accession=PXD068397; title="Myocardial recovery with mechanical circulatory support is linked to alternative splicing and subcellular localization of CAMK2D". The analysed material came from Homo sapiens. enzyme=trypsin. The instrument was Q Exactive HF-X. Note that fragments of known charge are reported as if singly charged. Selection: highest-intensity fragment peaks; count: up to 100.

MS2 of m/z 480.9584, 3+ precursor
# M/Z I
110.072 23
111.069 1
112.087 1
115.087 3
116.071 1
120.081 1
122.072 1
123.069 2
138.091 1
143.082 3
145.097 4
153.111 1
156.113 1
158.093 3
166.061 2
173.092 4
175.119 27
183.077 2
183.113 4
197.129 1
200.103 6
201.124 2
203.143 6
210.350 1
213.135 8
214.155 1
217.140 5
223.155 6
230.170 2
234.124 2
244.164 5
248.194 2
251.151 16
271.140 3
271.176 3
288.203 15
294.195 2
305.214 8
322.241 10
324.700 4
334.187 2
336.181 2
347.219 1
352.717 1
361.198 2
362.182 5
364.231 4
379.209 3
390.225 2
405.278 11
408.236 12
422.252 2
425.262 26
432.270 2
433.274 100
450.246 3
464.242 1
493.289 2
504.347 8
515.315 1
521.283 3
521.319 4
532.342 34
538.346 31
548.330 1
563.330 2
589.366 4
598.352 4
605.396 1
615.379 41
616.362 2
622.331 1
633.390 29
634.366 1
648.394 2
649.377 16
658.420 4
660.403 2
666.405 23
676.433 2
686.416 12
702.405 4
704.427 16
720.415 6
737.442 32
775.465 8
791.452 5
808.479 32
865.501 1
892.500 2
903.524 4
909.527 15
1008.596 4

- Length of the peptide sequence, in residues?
  Number of residues: 10.

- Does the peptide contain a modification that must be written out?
  Yes, the peptide is modified: a TMTpro tag on the N-terminus.

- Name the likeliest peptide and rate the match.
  {"[TMTpro]-QVTAAQLHLR": 0.99}

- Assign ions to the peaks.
  175.119: y1, 288.203: y2, 425.262: y3, 213.135: y3(2+), 538.346: y4, 666.405: y5, 737.442: y6, 808.479: y7, 909.527: y8, 1008.596: y9, 433.274: b1, 532.342: b2, 633.390: b3, 704.427: b4, 775.465: b5, 903.524: b6, 158.093: y1-NH3, 271.176: y2-NH3, 408.236: y3-NH3, 521.319: y4-NH3, 649.377: y5-NH3, 720.415: y6-NH3, 791.452: y7-NH3, 892.500: y8-NH3, 515.315: b2-NH3, 615.379: b3-H2O, 616.362: b3-NH3, 686.416: b4-H2O, 405.278: a1, 504.347: a2, 605.396: a3, 676.433: a4, 115.087: int. AA-CO, 143.082: int. AA, 145.097: int. TA-CO, 173.092: int. TA, 183.113: int. VT-H2O, 200.103: int. AQ, 201.124: int. VT, 223.155: int. LH-CO, 251.151: int. LH, 271.140: int. AAQ, 364.231: int. LHL, 379.209: int. QLH, 450.246: int. AQLH, 110.072: Imm-H, 112.087: Imm-R-NH3, 305.214: cleaved tag

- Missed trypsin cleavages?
  Count: 0.

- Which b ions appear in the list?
  b1, b2, b3, b4, b5 and b6.

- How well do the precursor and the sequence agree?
  The error is 0.0 ppm relative to the theoretical m/z of 480.9584.

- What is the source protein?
  Large ribosomal subunit protein uL13m (MRPL13, Q9BYD1), residues 89 to 98.